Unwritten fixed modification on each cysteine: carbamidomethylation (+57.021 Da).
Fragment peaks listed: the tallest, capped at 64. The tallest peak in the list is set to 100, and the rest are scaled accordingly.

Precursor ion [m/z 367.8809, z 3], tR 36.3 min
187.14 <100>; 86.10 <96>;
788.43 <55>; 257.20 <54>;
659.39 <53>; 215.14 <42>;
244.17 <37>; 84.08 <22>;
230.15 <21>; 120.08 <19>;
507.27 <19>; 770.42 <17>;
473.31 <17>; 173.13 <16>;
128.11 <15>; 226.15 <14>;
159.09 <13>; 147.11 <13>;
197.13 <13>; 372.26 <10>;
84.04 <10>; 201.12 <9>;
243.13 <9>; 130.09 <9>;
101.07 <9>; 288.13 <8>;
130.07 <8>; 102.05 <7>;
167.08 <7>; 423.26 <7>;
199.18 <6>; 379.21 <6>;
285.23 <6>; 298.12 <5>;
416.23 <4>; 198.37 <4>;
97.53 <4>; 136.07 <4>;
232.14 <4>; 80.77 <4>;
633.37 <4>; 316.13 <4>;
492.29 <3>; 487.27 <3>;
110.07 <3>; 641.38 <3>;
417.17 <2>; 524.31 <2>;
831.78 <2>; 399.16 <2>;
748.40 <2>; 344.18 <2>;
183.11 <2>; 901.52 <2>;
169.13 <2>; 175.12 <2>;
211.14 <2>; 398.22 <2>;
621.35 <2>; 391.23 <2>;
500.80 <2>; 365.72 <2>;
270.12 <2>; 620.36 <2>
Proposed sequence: VTLEWTKPK
Confidence: confident, 99%
Molecular formula: C52H84N12O14
Monoisotopic mass: 1100.6230 Da
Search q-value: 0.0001
Residues the ladder does not order: V1-T2
Assigned peaks: 84.04: immonium E-H2O; 84.08: immonium K-NH3; 86.10: immonium L/I; 102.05: immonium E; 130.09: y1-NH3; 147.11: y1; 159.09: immonium W; 173.13: a2; 183.11: b2-H2O; 187.14: internal TL-CO; 197.13: internal TL-H2O; 201.12: b2; 215.14: internal TL; 226.15: y2-H2O; 230.15: internal TK; 243.13: internal LE; 244.17: y2; 270.12: internal WT-H2O; 288.13: internal WT; 298.12: internal EW-H2O; 316.13: internal EW; 344.18: internal TLE; 372.26: y3; 398.22: internal WTK-H2O; 399.16: internal EWT-H2O; 416.23: internal WTK; 417.17: internal EWT; 473.31: y4; 641.38: y5-H2O; 659.39: y5; 770.42: y6-H2O; 788.43: y6; 901.52: y7

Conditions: The analysed material came from Schistosoma mansoni. Sample details: material: esophageal fragment of adult worm; time: adult, 45 days after mouse infection. The proteins had been digested by trypsin. Mass spectrometer used: Q Exactive HF.